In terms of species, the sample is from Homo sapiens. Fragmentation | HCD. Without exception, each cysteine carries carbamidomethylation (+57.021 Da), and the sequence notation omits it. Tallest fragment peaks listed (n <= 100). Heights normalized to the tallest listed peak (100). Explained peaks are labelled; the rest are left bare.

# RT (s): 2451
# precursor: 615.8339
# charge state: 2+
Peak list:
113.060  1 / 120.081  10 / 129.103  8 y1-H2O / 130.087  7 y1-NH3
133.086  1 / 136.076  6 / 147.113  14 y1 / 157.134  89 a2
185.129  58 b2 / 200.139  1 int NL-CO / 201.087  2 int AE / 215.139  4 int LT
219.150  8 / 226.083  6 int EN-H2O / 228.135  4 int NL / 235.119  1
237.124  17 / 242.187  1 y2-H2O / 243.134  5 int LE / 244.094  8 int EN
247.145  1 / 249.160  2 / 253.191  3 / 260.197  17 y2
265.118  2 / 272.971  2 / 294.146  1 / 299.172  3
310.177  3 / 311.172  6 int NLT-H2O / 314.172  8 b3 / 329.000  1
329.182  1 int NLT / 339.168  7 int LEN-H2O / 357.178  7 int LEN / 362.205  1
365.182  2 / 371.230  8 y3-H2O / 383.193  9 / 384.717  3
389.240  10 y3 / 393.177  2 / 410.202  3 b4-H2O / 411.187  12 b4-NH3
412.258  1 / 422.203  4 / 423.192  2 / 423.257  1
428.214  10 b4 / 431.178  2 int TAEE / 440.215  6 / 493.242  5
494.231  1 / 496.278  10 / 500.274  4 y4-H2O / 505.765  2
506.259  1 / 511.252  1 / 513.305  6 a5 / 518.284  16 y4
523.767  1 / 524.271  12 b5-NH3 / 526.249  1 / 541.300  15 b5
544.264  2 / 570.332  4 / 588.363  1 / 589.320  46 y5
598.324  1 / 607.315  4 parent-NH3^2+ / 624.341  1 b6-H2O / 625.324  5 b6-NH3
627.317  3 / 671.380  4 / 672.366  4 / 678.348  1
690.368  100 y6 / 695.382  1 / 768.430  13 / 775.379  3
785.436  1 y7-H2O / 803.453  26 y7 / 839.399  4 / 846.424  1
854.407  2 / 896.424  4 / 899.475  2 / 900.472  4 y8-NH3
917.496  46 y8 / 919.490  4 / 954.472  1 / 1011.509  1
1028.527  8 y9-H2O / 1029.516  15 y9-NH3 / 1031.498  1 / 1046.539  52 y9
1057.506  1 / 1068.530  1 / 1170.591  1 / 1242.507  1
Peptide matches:
1) ALENLTAEELK: confident
Modifications: none | Formula: C53H91N13O20 | Theoretical neutral mass: 1229.6503 Da | Error: +2.4 ppm | Source protein: Apoptosis-associated speck-like protein containing a CARD (PYCARD, Q9ULZ3) | Residues: 11-21 | Precursor neutral mass: 1229.653 Da